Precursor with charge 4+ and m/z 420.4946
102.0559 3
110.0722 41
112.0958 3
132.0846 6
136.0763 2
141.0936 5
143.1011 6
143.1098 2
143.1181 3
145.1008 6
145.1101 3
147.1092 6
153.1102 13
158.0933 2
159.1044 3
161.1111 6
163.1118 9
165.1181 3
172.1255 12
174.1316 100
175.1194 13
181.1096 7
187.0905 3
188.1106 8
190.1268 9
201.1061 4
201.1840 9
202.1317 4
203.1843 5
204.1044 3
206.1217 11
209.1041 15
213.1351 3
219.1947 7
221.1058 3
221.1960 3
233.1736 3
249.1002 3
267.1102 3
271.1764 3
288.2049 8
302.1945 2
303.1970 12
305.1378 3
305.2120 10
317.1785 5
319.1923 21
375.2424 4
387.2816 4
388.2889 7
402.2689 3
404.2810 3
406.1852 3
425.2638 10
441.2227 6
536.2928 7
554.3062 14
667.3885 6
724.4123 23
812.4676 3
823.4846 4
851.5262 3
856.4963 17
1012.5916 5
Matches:
1. HANTK[iTRAQ8plex]VGLEHLR (confidence 99%)
Modified residues: an iTRAQ 8-plex tag on K5
Theoretical neutral mass: 1677.9581 Da
Precursor error: -5.3 ppm
Share of listed intensity explained: 41%
From protein: Collagen alpha-3(VI) chain (COL6A3, P12111)
Location: 1716-1727
Measured neutral mass: 1677.949 Da
Order not fixed by the main ion series: H1-A2, N3-K5
Ions assigned: 110.0722: immonium H; 724.4123: y(6); 319.1923: b(6)+++; 856.4963: b(5); 209.1041: b(2); 554.3062: y(4); 175.1194: y(1); 425.2638: y(3); 305.2120: intact tag; 288.2049: y(2); 536.2928: y(4)-H2O; 181.1096: a(2); 667.3885: y(5); 1012.5916: b(7); 823.4846: y(7); 305.1378: b(3)-H2O; 406.1852: b(4)-H2O; 213.1351: y(3)++; 271.1764: y(2)-NH3; 102.0559: immonium E; 158.0933: y(1)-NH3

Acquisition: Sample species: Homo sapiens. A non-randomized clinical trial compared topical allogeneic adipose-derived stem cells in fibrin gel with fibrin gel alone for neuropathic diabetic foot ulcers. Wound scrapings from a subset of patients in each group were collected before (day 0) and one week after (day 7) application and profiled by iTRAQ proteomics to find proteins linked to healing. Conditions of this sample: material: wound scraping; clinical group: neuropathic diabetic foot ulcer. The proteins underwent trypsin digestion. The instrument in this experiment was Q Exactive. Where isotope peaks gave a fragment's charge, it was converted to its singly charged m/z.